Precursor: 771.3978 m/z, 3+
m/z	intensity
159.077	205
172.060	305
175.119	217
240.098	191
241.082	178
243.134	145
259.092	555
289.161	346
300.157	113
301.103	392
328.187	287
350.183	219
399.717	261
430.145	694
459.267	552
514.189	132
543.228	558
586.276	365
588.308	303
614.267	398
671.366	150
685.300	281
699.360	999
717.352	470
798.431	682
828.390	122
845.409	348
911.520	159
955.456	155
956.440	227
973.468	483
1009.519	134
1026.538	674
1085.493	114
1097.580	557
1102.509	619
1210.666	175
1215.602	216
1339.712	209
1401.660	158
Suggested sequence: (carb)-RTPMGIVLDALEQQEEGINR (very strong, 99%)
PTMs: carbamylation on the N-terminus
Share of listed intensity explained: 76%
Bonds covered: 14 of 19
Species: Homo sapiens
Identified fragments: 175.119 [y1] | 241.082 [internal EE-H2O] | 243.134 [internal LE] | 259.092 [internal EE] | 289.161 [y2] | 300.157 [internal LDA] | 328.187 [internal VLD] | 350.183 [b6++] | 399.717 [b7++] | 459.267 [y4] | 586.276 [b5] | 588.308 [y5] | 671.366 [a6] | 699.360 [b6] | 717.352 [y6] | 798.431 [b7] | 828.390 [y7-NH3] | 845.409 [y7] | 911.520 [b8] | 955.456 [y8-H2O] | 956.440 [y8-NH3] | 973.468 [y8] | 1009.519 [b9-NH3] | 1026.538 [b9] | 1085.493 [y9-NH3] | 1097.580 [b10] | 1102.509 [y9] | 1210.666 [b11] | 1215.602 [y10] | 1339.712 [b12] | 1401.660 [y12]

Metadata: The sample derives from Homo sapiens. Experimental condition: clinical group: histologically normal; time: adult; material: CD4+ T cells; extract: basic reversed-phase peptide fractionation; method: basic reversed-phase fractionation, LTQ Orbitrap Elite; fraction: 17. Proteolysis was carried out with trypsin. Fragmentation: HCD.